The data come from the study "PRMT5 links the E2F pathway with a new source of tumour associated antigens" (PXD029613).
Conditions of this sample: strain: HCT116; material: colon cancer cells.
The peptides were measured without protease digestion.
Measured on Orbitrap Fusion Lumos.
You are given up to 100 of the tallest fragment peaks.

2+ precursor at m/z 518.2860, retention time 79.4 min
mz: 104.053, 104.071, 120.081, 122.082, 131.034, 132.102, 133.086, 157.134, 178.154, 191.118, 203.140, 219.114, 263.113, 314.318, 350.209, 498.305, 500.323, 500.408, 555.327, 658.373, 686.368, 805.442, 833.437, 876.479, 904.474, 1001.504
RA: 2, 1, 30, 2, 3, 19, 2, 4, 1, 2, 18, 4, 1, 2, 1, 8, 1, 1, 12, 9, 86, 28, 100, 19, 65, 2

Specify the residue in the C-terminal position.
L/I = leucine or isoleucine.

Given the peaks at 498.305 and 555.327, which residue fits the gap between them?
The residue mass of glycine (G) is 57.021, which matches the gap of 57.022.

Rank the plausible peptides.
RILDGMFAI (99%)

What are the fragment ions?
* 104.053 = Imm-M
* 120.081 = Imm-F
* 132.102 = y1
* 191.118 = internal FA-CO
* 203.140 = y2
* 219.114 = internal FA
* 350.209 = y3
* 498.305 = b4
* 555.327 = b5
* 658.373 = a6
* 686.368 = b6
* 805.442 = a7
* 833.437 = b7
* 876.479 = a8
* 904.474 = b8